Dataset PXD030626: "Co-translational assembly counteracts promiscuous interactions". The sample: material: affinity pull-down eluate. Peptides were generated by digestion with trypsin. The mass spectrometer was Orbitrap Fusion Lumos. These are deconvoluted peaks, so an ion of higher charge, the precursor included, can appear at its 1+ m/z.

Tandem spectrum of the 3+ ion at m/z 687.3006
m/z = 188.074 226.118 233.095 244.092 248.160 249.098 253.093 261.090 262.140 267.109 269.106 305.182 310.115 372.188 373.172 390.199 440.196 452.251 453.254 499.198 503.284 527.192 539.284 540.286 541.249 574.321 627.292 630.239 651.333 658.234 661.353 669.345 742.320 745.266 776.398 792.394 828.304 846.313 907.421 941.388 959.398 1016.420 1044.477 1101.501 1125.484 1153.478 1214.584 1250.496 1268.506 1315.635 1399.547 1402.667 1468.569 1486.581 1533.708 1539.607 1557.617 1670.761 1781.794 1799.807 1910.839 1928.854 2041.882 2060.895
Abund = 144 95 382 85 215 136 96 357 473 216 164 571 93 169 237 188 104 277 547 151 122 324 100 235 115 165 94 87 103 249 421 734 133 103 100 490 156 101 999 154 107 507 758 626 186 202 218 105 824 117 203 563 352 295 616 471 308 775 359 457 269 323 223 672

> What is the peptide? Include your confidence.
#1 MEEHMSTLGHDMSALQDK (99%)

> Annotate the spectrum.
m/z 262.140: y2
m/z 390.199: y3
m/z 503.284: y4
m/z 574.321: y5
m/z 661.353: y6
m/z 792.394: y7
m/z 907.421: y8
m/z 1044.477: y9
m/z 1101.501: y10
m/z 1214.584: y11
m/z 1315.635: y12
m/z 1402.667: y13
m/z 1533.708: y14
m/z 1670.761: y15
m/z 1799.807: y16
m/z 1928.854: y17
m/z 261.090: b2
m/z 527.192: b4
m/z 658.234: b5
m/z 745.266: b6
m/z 846.313: b7
m/z 959.398: b8
m/z 1016.420: b9
m/z 1153.478: b10
m/z 1268.506: b11
m/z 1399.547: b12
m/z 1486.581: b13
m/z 1557.617: b14
m/z 372.188: y3-H2O
m/z 373.172: y3-NH3
m/z 1781.794: y16-H2O
m/z 1910.839: y17-H2O
m/z 828.304: b7-H2O
m/z 941.388: b8-H2O
m/z 1250.496: b11-H2O
m/z 1468.569: b13-H2O
m/z 1539.607: b14-H2O
m/z 233.095: a2
m/z 499.198: a4
m/z 630.239: a5
m/z 1125.484: a10
m/z 244.092: int(QD)
m/z 249.098: int(EH-H2O)
m/z 253.093: int(HD)
m/z 267.109: int(EH)
m/z 269.106: int(HM)
m/z 310.115: int(GHD)

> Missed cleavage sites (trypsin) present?
Zero.

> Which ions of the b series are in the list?
b2, b4, b5, b6, b7, b8, b9, b10, b11, b12, b13 and b14.